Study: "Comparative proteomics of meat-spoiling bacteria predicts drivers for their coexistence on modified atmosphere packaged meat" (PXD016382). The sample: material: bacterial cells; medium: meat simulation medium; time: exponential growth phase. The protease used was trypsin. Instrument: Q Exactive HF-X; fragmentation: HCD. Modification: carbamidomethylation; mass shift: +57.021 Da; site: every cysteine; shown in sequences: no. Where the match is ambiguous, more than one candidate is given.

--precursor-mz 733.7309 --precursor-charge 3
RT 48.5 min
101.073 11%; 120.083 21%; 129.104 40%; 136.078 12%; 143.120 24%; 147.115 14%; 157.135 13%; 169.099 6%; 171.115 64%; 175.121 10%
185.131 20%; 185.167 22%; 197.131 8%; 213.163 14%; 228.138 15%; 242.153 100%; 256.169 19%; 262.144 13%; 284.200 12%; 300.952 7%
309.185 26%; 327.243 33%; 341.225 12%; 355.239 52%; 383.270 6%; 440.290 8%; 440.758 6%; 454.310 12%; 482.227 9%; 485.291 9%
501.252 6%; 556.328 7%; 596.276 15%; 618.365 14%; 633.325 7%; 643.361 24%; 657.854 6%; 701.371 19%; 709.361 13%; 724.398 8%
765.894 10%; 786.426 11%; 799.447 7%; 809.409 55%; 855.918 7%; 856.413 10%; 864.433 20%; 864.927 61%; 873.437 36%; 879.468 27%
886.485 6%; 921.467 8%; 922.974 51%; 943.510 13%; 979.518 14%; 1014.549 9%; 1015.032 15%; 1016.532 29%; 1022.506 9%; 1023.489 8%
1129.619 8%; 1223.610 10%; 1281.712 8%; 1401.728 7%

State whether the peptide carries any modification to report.
No, there is none to report.

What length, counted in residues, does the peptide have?
Number of residues: 21.

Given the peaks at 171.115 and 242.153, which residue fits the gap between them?
The separation is 71.038, consistent with alanine (A) at residue mass 71.037.

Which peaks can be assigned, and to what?
y1 +K 147.115
y2 +D 262.144
y4 +GY 482.227
y5 +N 596.276
y6 +I 709.361
y8 +GI 879.468
y9 +H 1016.532
y10 +I 1129.619
y12^2 +GQ 657.854
y13 +S 1401.728
y13^2 701.371
y14^2 +E 765.894
y15^2 +S 809.409
y16^2 +Q 873.437
y17^2 +V 922.974
y18^2 +L 979.518
y19^2 +A 1015.032
b2 +VA 171.115
b3 +A 242.153
b4 +L 355.239
b5 +V 454.310
y1-18 129.104
y16-18^2 864.433
y16-17^2 864.927
a2 143.120
a4 327.243
internal AL-28 157.135
internal AL 185.131
internal LV-28 185.167
internal LV 213.163
internal VQ 228.138
internal AAL 256.169
internal ALV 284.200
internal LVQ 341.225
imm. Q 101.073
imm. Y 136.078

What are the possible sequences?
1) VAALVQSESGQIHGIINGYDK (very strong, 99%)

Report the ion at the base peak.
That's b3 at m/z 242.153, in other words the first 3 residues (VAA), charge 1+.

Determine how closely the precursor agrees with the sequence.
Theory gives m/z 733.7183; the error is then +17.1 ppm.

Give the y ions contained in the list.
y1, y2, y4, y5, y6, y8, y9, y10, y12, y13, y14, y15, y16, y17, y18 and y19.

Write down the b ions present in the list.
b2, b3, b4 and b5.